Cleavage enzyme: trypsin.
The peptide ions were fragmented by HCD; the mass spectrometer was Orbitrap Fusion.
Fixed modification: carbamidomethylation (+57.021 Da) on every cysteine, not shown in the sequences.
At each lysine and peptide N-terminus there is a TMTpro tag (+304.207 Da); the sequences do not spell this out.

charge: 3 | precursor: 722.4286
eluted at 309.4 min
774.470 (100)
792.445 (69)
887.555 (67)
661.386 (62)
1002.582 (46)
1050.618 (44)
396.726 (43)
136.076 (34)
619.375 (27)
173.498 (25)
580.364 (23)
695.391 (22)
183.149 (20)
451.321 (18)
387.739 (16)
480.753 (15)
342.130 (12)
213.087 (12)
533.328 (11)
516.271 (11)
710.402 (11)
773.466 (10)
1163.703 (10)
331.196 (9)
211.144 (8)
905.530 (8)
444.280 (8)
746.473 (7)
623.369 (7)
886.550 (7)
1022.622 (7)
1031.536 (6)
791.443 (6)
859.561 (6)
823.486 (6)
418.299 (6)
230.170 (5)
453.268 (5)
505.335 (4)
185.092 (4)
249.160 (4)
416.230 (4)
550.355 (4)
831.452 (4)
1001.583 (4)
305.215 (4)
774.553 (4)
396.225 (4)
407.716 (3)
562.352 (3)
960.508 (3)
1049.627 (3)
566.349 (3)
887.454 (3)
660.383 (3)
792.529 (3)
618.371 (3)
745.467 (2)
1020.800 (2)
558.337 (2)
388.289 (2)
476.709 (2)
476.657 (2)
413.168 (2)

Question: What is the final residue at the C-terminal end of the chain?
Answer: Residue: lysine (K).

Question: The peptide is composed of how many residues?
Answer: Residues: 13.

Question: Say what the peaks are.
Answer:
y1	451.321
y2	580.364
y3	695.391
y4	792.445
y4++	396.726
y5	905.530
y5++	453.268
y6	1002.582
y7++	558.337
b1	418.299
b2	533.328
b3	661.386
b4	774.470
b5	887.555
b6	1050.618
b7	1163.703
y2-H2O	562.352
a2	505.335
a4	746.473
a5	859.561
a6	1022.622
internal IP-CO	183.149
internal PD-CO	185.092
internal IP	211.144
internal PD	213.087
internal PDE	342.130
Y immonium	136.076
tag ion	305.215

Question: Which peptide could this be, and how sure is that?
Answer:
1. LDQLIYIPLPDEK (confidence 99%)

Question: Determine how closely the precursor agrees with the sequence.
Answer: Referenced to the computed m/z of 722.4286, the error is 0.0 ppm.